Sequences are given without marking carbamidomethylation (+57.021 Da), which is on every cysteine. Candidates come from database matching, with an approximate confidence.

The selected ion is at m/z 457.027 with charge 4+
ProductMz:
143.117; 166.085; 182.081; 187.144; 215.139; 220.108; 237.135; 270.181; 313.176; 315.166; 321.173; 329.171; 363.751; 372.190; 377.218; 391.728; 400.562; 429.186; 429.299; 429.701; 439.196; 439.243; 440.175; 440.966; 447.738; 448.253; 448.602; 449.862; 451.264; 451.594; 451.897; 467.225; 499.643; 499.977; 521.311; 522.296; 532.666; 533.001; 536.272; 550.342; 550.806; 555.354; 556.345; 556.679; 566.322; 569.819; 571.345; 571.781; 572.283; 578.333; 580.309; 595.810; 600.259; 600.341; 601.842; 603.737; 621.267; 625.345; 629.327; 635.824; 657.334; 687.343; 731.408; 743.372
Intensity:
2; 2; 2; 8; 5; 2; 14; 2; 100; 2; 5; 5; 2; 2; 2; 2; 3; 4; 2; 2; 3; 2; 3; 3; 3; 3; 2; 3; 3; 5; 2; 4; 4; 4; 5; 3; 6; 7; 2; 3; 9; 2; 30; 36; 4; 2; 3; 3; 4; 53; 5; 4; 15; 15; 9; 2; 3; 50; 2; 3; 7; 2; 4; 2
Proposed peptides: no reliable match
Precursor neutral mass: 1824.079 Da

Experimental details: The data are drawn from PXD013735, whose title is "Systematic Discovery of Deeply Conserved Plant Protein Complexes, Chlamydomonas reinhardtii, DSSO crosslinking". Sample source (organism): Chlamydomonas reinhardtii. Sample conditions: run type: fraction series; strain: UTEX 90; material: whole-cell native extract; treatment: DSSO crosslinking (0.5 mM, 1 hour); extract: size exclusion chromatography fraction of native extract; fraction: SEC fraction 15. Protein cleavage by chymotrypsin. Measured on Orbitrap Fusion Lumos (CID).